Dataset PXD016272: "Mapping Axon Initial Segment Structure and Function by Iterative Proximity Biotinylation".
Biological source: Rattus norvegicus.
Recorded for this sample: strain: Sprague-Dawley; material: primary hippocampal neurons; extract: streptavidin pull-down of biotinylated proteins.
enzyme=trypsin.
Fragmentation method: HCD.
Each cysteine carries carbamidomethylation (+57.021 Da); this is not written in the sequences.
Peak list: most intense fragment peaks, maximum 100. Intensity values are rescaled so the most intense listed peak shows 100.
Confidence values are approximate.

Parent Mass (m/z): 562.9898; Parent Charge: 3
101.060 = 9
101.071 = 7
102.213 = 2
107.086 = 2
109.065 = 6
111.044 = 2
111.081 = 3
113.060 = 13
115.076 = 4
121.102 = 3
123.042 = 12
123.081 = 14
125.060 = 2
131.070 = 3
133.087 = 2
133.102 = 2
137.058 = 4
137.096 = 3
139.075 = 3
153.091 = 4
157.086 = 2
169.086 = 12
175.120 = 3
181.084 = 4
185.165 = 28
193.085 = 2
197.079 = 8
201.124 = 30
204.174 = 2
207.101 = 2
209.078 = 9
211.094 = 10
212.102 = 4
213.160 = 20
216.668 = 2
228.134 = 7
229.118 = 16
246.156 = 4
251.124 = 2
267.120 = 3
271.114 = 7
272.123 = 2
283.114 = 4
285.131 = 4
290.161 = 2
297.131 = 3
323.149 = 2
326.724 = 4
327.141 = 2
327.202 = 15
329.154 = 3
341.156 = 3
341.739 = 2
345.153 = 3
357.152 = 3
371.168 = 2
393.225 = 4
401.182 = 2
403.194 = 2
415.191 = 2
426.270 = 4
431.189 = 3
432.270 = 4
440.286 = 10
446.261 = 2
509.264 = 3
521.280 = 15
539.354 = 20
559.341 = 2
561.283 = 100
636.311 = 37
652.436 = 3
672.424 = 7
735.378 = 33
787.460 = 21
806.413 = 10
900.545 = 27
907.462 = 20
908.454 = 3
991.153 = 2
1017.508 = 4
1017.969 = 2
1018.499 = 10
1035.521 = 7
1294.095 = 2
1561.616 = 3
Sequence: IVLNVIQTAVDQFAR
Assignment confidence: 0.99
Competing matches: nothing close
Formula: C76H127N21O22 | Monoisotopic mass: 1685.9465 Da | Error: +0.7 ppm | Intensity explained: 37% | Protein: A-kinase anchor protein 12 (Akap12, Q5QD51) | Location: 1506-1520 | Species: Rattus norvegicus | Order not fixed by the main ion series: I1-V2, L3-N4
Fragment ions: 101.071 immonium Q, 175.120 y1, 185.165 a2, 213.160 b2, 246.156 y2, 327.202 internal VLN, 393.225 y3, 426.270 internal VLNV, 440.286 b4, 509.264 y9-H2O++, 521.280 y4, 539.354 b5, 636.311 y5, 652.436 b6, 735.378 y6, 806.413 y7, 907.462 y8, 1017.508 y9-H2O, 1018.499 y9-NH3, 1035.521 y9